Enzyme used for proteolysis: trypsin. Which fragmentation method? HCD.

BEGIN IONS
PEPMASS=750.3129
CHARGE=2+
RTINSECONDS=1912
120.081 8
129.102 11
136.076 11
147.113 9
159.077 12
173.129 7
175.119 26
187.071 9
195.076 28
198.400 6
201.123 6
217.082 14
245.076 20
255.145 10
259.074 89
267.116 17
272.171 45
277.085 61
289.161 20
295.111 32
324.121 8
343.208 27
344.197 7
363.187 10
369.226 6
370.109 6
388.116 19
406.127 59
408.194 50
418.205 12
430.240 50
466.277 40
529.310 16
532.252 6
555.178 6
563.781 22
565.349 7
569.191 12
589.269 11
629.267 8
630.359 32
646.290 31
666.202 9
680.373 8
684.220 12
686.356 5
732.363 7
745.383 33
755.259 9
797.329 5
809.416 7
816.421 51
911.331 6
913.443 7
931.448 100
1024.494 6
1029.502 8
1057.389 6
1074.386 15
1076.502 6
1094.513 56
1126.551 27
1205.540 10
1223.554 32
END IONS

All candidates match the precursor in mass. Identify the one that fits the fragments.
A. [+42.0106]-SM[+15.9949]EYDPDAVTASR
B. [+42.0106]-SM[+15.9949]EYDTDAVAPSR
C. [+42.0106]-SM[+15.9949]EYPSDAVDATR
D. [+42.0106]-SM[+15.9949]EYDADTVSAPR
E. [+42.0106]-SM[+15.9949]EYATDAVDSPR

Answer: D ([+42.0106]-SM[+15.9949]EYDADTVSAPR).

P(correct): 90%
Labelled peaks:
imm(Y) 136.076
internal SA 159.077
internal TV-CO 173.129
y(1) 175.119
internal DA 187.071
internal TV 201.123
internal DT 217.082
y(2)-NH3 255.145
b(2)-H2O 259.074
y(2) 272.171
b(2) 277.085
y(3) 343.208
b(3)-H2O 388.116
b(3) 406.127
y(4) 430.240
y(5) 529.310
internal M[+15.9949]EYD 555.178
b(4) 569.191
y(6) 630.359
b(5)-H2O 666.202
b(5) 684.220
y(7) 745.383
b(6) 755.259
y(8) 816.421
y(9)-H2O 913.443
y(9) 931.448
y(10)-H2O 1076.502
y(10) 1094.513
y(11)-H2O 1205.540
y(11) 1223.554